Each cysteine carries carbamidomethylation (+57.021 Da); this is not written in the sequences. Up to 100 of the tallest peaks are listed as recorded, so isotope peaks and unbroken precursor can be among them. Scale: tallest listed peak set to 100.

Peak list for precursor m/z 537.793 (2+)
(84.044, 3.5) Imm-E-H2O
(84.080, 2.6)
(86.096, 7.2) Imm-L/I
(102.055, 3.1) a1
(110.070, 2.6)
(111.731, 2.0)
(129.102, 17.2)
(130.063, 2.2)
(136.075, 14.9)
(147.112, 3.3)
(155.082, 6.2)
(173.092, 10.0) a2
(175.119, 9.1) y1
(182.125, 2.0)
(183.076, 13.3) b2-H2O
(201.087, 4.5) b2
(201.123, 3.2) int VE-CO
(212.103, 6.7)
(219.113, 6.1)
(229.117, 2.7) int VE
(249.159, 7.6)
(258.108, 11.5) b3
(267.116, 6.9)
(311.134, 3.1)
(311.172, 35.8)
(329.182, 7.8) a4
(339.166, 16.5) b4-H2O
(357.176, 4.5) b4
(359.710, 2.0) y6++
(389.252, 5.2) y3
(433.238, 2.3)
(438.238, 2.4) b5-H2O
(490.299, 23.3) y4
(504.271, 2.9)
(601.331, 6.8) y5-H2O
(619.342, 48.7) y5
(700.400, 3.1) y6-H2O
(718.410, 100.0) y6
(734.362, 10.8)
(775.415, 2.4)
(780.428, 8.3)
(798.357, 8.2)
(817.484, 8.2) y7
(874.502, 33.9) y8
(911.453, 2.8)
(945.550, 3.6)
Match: EAGVVETTLR
Confidence: confident
Other candidates: none
Mods: none
Calculated mass: 1073.5717 Da
Bond coverage: 7 of 9
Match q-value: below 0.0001
Source protein: XPA binding protein 2 family protein (TGME49_305240, A0A125YX83)
Location: 183-192
Species: Toxoplasma gondii
Observed mass: 1073.571 Da

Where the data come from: The sample was taken from Toxoplasma gondii ME49. Sample conditions: strain: ME49; extract: in-gel tryptic digest. Digestion was done with trypsin. The spectra were recorded on Orbitrap Eclipse.